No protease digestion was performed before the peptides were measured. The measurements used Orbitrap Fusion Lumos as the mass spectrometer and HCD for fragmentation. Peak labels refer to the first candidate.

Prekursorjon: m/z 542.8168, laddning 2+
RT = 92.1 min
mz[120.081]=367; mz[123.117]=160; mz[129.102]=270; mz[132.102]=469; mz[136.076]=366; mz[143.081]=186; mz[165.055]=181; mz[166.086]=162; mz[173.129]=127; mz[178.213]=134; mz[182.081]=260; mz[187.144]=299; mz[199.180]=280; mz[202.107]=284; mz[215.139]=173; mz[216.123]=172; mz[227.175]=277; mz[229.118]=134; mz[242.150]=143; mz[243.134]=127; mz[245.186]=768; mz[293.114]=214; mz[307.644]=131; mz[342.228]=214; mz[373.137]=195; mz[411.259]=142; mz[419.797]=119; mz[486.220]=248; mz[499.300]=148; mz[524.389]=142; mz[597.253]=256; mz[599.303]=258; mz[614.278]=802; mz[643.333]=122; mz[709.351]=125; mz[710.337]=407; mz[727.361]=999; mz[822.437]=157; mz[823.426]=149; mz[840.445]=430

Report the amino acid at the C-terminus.
L/I (leucine or isoleucine).

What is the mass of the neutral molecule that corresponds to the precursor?
First m/z − 1.00728, then × 2: 1083.619 Da.

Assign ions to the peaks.
- 132.102: y1 +L
- 245.186: y2 +L
- 242.150: b2 +QL
- 486.220: b4 +DE
- 614.278: b5 +Q
- 727.361: b6 +I
- 840.445: b7 +L
- 227.175: y2-H2O
- 597.253: b5-NH3
- 709.351: b6-H2O
- 710.337: b6-NH3
- 822.437: b7-H2O
- 823.426: b7-NH3
- 229.118: int. LD
- 373.137: int. DEQ

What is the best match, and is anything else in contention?
QLDEQILLL 99%

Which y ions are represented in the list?
y1 and y2.

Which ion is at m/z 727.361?
The signal at m/z 727.361 corresponds to b6, namely the first 6 residues (QLDEQI), charge 1+.